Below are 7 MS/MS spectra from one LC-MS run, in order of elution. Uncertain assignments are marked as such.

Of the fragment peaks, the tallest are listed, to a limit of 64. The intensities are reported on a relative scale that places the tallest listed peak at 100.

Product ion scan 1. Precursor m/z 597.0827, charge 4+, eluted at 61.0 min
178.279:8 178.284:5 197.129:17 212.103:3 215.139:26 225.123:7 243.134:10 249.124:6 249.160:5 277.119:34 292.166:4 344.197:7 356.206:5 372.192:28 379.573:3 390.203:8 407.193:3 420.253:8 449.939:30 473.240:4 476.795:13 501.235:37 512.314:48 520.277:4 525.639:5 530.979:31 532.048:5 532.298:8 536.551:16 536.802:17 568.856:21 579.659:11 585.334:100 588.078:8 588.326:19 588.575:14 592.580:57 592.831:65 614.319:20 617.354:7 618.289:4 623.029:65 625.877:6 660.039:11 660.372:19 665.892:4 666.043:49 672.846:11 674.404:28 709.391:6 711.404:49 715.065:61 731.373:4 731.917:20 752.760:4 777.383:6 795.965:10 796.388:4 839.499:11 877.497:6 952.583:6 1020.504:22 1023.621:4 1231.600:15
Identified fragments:
585.334	y15+++
623.029	y16+++
592.831	precursor-NH3++++
715.065	y18+++
592.580	precursor-H2O++++
711.404	y6
666.043	y17+++
512.314	y9++
501.235	b4-H2O
277.119	FE internal
530.979	y14+++
449.939	y12+++
674.404	y12++
372.192	b3-H2O
215.139	a2
1020.504	b8-H2O
568.856	y10++
731.917	y13++
614.319	b5-H2O
536.802	y18++++ iso1
536.551	y18++++
1231.600	b10-H2O
476.795	y8++
672.846	b11-H2O++
839.499	y7
243.134	b2
795.965	y14++
420.253	y7++
390.203	b3
225.123	b2-H2O
249.124	FE-CO internal
877.497	y15++
952.583	y8
777.383	b6-H2O
625.877	y11++
356.206	y6++
752.760	y19+++
1023.621	y9
292.166	YK internal
520.277	LYKD internal
665.892	y12-NH3++
407.193	YKD internal
379.573	y10+++
212.103	PN internal
Shortlist: {"ELFELYKDPNLAIKPPQLEK": 0.99}
Share of listed intensity explained: 85%
Protein: Probable 6-phospho-beta-glucosidase (licH, P46320)

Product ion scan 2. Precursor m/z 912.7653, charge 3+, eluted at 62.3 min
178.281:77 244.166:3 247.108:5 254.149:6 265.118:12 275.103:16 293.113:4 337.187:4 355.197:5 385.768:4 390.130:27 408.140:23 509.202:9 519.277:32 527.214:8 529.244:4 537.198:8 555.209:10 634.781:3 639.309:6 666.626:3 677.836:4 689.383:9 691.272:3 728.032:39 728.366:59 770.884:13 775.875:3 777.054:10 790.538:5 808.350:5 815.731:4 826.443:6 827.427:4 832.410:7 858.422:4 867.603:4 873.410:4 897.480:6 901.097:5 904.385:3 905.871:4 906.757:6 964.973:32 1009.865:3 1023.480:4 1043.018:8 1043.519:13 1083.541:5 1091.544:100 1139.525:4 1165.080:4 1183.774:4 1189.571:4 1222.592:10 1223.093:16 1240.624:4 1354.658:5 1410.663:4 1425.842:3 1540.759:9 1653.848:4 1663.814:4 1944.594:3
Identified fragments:
1091.544	y21++
964.973	y18++
519.277	y5
390.130	b3-H2O
408.140	b3
1223.093	y23++ iso1
275.103	b2-H2O
1043.519	y20++ iso1
770.884	y15++
265.118	a2
555.209	b4
777.054	y22+++
1222.592	y23++
1540.759	y15
689.383	y7
537.198	b4-H2O
1043.018	y20++
527.214	a4
906.757	precursor-H2O+++
897.480	y9
254.149	PGV internal
826.443	y8
355.197	PGVT internal
1354.658	y13
808.350	b7
293.113	b2
677.836	y13++
1653.848	y16
1240.624	y12
1165.080	y22++
529.244	PGVTC[+71.0371] internal
827.427	y16++
691.272	b6-H2O
Shortlist: {"EYDFPGVTC[+71.0371]ISVNDEVAHGIPSTSK": 0.90}
Protein: Methionine aminopeptidase 2 (mapB, O34484)

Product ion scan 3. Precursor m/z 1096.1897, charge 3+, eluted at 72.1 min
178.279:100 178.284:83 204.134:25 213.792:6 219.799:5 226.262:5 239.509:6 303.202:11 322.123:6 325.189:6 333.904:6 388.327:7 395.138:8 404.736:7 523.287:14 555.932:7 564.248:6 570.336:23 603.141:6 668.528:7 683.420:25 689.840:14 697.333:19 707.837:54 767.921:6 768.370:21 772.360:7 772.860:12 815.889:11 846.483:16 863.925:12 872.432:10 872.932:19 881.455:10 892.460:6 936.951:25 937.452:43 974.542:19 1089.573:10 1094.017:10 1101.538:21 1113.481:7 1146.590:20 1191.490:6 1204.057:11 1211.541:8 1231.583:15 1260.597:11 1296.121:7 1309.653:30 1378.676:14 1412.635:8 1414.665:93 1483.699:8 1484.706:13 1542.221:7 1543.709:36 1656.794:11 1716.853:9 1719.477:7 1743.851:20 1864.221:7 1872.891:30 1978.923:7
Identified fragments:
1414.665	y13
707.837	y13++
937.452	b15++ iso1
1543.709	y14
1872.891	b15
1309.653	b11
204.134	y2
936.951	b15++
683.420	b6
570.336	b5
1101.538	y10
768.370	y7
1743.851	b14
1146.590	b10
872.932	b14++ iso1
697.333	y6
974.542	b8
846.483	b7
523.287	y5
1484.706	b12 iso1
772.860	y14++ iso1
815.889	b13++
1656.794	y15
303.202	y3
1089.573	b9
872.432	b14++
881.455	y8
1483.699	b12
395.138	GYC[+71.0371] internal
772.360	y14++
1542.221	b26++
322.123	C[+71.0371]F internal
564.248	C[+71.0371]FIE internal
Shortlist: {"RNISVLYQDGYC[+71.0371]FIEPSEGYLAC[+71.0371]GYVGK": 0.90}
Protein: Coenzyme A biosynthesis bifunctional protein CoaBC (coaBC, O35033)

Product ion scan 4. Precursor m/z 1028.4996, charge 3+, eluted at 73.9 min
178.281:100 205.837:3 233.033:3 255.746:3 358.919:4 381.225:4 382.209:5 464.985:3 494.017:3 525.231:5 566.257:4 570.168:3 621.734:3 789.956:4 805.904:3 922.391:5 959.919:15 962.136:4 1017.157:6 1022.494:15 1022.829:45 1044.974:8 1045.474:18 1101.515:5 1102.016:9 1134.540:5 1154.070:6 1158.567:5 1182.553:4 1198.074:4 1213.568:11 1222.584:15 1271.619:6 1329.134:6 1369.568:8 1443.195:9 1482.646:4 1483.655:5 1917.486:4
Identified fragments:
1022.829	precursor-NH3+++
1045.474	y20++ iso1
1022.494	precursor-H2O+++
959.919	y18++
1213.568	y23-NH3++
1102.016	y21++ iso1
1369.568	y12
1044.974	y20++
1271.619	y24++
1329.134	y25++
922.391	y8
1101.515	y21++
525.231	b6-NH3
1483.655	y13 iso1
962.136	y28+++
1482.646	y13
566.257	y4
Shortlist: {"QAGGIDVQILGIGANGHIGFNEPGSDFEDR": 0.90}
Share of listed intensity explained: 47%
Protein: Glucosamine-6-phosphate deaminase 2 (gamA, O31458)

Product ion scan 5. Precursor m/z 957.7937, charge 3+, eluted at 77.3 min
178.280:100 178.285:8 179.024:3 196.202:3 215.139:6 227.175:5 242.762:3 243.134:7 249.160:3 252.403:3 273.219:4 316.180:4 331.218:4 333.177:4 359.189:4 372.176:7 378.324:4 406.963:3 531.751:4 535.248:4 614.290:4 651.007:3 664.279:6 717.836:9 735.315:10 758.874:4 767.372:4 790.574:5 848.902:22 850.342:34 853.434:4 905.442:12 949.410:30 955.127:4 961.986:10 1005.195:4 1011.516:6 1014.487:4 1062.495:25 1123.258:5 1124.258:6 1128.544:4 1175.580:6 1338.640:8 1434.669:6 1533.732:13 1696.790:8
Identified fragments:
850.342	y8
949.410	y9
1062.495	y10
848.902	b14++
1533.732	b13
905.442	b15++
735.315	y7
961.986	b16++
717.836	b12++
1696.790	b14
1338.640	y12
372.176	b3
243.134	b2
215.139	a2
1434.669	b12
1175.580	y11
664.279	y6
1011.516	b17++
227.175	IL internal
531.751	y10++
333.177	y3
767.372	b13++
Shortlist: {"LEELADELYDKDVYILVDADESGEK": 0.90}
Share of listed intensity explained: 55%

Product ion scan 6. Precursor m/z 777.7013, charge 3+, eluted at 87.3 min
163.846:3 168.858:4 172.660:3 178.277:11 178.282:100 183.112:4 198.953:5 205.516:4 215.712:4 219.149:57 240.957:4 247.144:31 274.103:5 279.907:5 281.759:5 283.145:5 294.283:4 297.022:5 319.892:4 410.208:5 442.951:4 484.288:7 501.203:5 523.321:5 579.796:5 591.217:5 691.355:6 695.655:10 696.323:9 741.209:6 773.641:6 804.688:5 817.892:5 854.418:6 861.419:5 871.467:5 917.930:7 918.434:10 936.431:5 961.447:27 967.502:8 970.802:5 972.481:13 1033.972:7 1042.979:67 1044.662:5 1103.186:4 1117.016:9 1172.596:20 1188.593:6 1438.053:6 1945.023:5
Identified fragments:
1042.979	y18++
219.149	a2
247.144	b2
961.447	y17++
1172.596	y10
972.481	y8
918.434	y16++ iso1
695.655	y18+++
917.930	y16++
484.288	y4
1033.972	y18-H2O++
410.208	b3
Shortlist: {"VFYSDTEM(+15.99)AVTVMEDLSHLK": 0.90}
Share of listed intensity explained: 46%
Protein: Methylthioribose kinase (mtnK, O31663)

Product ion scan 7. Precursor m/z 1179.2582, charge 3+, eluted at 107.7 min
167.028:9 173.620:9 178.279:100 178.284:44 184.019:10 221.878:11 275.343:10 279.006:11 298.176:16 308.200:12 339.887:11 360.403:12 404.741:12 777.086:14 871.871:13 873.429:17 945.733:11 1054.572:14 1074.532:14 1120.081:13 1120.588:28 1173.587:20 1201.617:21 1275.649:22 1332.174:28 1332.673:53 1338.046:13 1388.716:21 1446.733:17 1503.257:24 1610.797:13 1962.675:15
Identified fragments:
1332.673	y25++ iso1
1120.588	y22++ iso1
1332.174	y25++
1201.617	y23++
1388.716	y26++
1173.587	precursor-NH3+++
873.429	b8
298.176	b3-H2O
1054.572	y21++
1120.081	y22++
1610.797	y30++
Shortlist: {"TTISENNLNFYMTAAAELLEDHDAVTVVAAAIK": 0.60}

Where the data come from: The sample was sourced from Bacillus subtilis subsp. subtilis str. 168. Conditions of this sample: strain: 168; material: cells, soluble proteome; treatment: in-cell crosslinking with DSSO; extract: crosslinked peptides enriched by cation exchange and size exclusion chromatography. Digest: trypsin. MS/MS acquired on Orbitrap Fusion Lumos.